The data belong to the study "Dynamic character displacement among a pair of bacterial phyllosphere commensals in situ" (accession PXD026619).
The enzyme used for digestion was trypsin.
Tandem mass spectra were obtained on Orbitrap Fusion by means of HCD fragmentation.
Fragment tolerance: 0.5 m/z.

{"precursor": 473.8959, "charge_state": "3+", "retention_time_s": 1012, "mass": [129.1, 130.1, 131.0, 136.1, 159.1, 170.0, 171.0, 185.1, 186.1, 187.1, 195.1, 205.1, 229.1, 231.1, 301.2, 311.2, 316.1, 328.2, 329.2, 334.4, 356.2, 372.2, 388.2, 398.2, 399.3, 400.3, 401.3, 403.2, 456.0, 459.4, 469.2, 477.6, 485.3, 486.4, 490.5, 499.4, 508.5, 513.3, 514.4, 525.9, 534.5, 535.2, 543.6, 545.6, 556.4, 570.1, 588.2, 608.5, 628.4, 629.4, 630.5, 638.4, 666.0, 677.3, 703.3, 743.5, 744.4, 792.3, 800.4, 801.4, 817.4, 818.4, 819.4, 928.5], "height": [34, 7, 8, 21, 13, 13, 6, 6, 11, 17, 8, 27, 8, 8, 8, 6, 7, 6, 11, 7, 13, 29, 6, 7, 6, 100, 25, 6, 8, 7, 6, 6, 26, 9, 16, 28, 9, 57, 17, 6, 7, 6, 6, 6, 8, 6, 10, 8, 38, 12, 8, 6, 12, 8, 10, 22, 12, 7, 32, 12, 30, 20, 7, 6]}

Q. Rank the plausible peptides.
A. RATALDDGKSAEDA
Probability: 0.99

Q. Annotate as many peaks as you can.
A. a1 at 129.1; y2-H2O at 187.1; y2 at 205.1; a3 at 301.2; y3-H2O at 316.1; b3 at 329.2; b7++ or a4 at 372.2; b4 at 400.3; b4 isotope at 401.3; a5 at 485.3; b10-H2O++ at 499.4; b10++ at 508.5; b5 at 513.3; b5 isotope at 514.4; b12++ at 608.5; b6 at 628.4; b6 isotope at 629.4; b13++ at 666.0; y7 at 677.3; b7 at 743.5; b7 isotope at 744.4; y8 at 792.3; b8 at 800.4; b8 isotope at 801.4; b9 at 928.5

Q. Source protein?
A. Glutathione S-transferase family protein (N4G62_16115, A0ABU5LV17, Sphingomonas sanguinis), residues 193 to 206.